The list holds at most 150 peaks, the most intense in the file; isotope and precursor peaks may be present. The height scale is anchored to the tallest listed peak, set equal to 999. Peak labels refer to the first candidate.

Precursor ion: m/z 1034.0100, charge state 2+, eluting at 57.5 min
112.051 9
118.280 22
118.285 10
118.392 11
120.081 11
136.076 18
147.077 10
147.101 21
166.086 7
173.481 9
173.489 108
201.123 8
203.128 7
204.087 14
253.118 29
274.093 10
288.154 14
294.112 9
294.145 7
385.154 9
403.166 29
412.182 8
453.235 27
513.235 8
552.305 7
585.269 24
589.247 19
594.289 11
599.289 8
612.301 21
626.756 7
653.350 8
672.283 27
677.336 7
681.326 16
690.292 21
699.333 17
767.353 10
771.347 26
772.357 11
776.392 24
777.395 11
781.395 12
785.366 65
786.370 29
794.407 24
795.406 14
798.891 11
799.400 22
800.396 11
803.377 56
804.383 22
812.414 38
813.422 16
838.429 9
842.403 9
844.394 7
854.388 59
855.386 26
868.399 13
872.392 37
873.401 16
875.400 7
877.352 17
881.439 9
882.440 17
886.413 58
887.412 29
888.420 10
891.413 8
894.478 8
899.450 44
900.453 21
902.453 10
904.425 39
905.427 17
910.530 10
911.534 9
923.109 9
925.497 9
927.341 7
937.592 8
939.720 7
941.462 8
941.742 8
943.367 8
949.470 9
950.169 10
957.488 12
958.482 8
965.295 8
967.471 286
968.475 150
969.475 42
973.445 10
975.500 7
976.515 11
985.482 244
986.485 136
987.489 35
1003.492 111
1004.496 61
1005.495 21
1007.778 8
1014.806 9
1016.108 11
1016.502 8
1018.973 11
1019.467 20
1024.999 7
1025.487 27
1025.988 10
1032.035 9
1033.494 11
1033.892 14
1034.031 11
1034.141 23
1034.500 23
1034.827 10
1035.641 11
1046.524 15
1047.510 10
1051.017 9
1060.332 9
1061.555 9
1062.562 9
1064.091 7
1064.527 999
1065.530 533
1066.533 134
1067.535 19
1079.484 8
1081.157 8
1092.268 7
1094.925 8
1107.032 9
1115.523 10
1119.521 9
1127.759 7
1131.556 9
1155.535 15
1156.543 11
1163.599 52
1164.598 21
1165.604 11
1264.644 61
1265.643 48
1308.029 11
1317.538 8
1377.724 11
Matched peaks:
y1 +F 166.086
y2 +S 253.118
y4 +SL 453.235
y5 +V 552.305
y6 +T 653.350
y8 +GQ 838.429
y9 +E 967.471
y10 +P 1064.527
y11 +V 1163.599
y12 +T 1264.644
y13 +I 1377.724
b3 +EC[Carbamidomethyl]I 403.166
b4 +W 589.247
b5 +T 690.292
b6 +I 803.377
b7 +T 904.425
b8 +V 1003.492
y9-H2O 949.470
y10-H2O 1046.524
y10-NH3 1047.510
b3-H2O 385.154
b5-H2O 672.283
b6-H2O 785.366
b7-H2O 886.413
b8-H2O 985.482
a8 975.500
prec-H2O^2+ 1024.999
prec-NH3^2+ 1025.487
internal TV 201.123
internal TVS 288.154
internal PEGQ 412.182
internal PEGQTV 612.301
F immonium 120.081
b6-H2O M+1 786.370
b6 M+1 804.383
b7-H2O M+1 887.412
b7-H2O M+2 888.420
b7 M+1 905.427
y9 M+1 968.475
y9 M+2 969.475
b8-H2O M+1 986.485
b8-H2O M+2 987.489
b8 M+1 1004.496
b8 M+2 1005.495
prec-NH3^2+ M+1 1025.988
y10 M+1 1065.530
y10 M+2 1066.533
y10 M+3 1067.535
y11 M+1 1164.598
y11 M+2 1165.604
y12 M+1 1265.643
Best candidate: EC[Carbamidomethyl]IWTITVPEGQTVSLSF - 99%
Elemental formula: C93H143N21O30S; Calculated monoisotopic mass: 2066.0030 Da; Precursor error: +1.2 ppm; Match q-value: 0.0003; From protein: Procollagen C-endopeptidase enhancer 1 (PCOLCE, Q15113); Location: 62-79; Taxon: Homo sapiens; Observed mass: 2066.005 Da; Specificity: one end was not made by the enzyme; Stretches of unproven order: E1-I3, G11-Q12, S15-L16

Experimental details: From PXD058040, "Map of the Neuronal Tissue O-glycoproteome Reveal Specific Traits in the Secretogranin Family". Sample from Homo sapiens. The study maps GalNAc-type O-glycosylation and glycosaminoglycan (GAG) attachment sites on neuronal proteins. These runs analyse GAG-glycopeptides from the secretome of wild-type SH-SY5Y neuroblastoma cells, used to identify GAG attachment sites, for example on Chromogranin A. Sample conditions: strain: SH-SY5Y; material: conditioned culture medium (secretome); genotype: wild type; medium: serum-free RPMI. The protease here was trypsin. Which instrument and fragmentation? Orbitrap Fusion and HCD.